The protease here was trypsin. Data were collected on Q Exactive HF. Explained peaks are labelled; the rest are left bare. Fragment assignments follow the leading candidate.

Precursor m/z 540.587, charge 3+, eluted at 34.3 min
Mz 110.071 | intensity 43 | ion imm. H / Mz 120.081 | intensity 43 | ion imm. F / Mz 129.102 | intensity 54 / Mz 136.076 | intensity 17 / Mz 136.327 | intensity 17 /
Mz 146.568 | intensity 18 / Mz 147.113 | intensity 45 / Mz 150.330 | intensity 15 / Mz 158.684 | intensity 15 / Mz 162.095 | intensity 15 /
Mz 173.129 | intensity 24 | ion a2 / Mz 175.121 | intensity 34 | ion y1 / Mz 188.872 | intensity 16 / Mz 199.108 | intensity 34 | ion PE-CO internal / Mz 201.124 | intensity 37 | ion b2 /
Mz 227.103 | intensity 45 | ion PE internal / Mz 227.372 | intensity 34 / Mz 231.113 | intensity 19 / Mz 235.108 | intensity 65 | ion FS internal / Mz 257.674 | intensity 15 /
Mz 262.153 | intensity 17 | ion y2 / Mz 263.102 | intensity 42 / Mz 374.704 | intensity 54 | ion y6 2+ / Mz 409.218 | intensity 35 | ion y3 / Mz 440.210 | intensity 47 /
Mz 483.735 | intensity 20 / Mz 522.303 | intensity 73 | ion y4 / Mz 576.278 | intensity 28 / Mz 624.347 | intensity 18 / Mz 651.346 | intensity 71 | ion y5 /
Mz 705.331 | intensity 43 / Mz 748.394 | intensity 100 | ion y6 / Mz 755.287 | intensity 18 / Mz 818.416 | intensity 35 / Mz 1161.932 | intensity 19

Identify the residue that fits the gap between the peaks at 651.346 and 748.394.
That is a gap of 97.048, so it matches proline (P) (residue mass 97.053).

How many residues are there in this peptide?
It has 14 residues.

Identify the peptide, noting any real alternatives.
VTC(cam)HDTSAPELFSR - confident